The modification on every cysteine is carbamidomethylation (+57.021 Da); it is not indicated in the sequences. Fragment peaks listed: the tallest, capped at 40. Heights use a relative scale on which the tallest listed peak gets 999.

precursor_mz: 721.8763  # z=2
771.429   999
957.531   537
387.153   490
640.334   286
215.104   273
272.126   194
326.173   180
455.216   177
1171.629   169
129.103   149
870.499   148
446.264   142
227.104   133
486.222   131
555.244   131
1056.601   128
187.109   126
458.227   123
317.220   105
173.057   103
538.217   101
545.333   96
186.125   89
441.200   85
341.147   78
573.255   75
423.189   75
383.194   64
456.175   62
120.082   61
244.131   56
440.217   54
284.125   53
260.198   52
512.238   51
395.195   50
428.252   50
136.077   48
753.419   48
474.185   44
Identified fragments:
260.198	y2
317.220	y3
446.264	y4
545.333	y5
771.429	y7
870.499	y8
957.531	y9
1056.601	y10
1171.629	y11
173.057	b2
272.126	b3
387.153	b4
486.222	b5
573.255	b6
428.252	y4-H2O
753.419	y7-H2O
555.244	b6-H2O
244.131	a3
458.227	a5
186.125	internal GK
187.109	internal VS
215.104	internal DV
227.104	internal PE
326.173	internal VPE
455.216	internal PEVE
512.238	internal PEVEG
640.334	internal PEVEGK
Matches:
1. GDVDVSVPEVEGKL (high, 99%)
Modifications: none; Formula: C62H103N15O24; Calculated mass: 1441.7300 Da; Matched intensity: 85%; Organism: Homo sapiens; Order not shown by the fragments: G1-D2, P8-E9, K13-L14

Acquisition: Taxonomy: Homo sapiens. The sample: material: saliva; clinical group: healthy; fraction: 2. These are HCD spectra.